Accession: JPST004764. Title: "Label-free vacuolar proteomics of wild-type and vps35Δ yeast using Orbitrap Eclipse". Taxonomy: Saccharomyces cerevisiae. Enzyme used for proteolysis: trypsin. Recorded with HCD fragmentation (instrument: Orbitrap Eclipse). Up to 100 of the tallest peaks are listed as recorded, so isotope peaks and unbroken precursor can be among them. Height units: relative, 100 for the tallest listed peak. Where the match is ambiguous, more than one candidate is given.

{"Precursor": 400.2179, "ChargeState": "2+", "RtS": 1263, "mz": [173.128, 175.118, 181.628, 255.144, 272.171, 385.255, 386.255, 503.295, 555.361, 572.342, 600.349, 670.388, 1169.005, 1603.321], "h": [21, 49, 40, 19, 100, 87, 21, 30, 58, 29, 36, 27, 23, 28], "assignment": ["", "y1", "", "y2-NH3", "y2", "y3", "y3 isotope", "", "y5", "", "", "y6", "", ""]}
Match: EDGLIPR 99%
Chemical formula: C34H58N10O12
Explained intensity: 63%
From protein: Nuclear protein localization protein 4 (NPL4, P33755)
Location: 125-131
Organism: Saccharomyces cerevisiae
Residues whose order the peaks leave open: G3-L4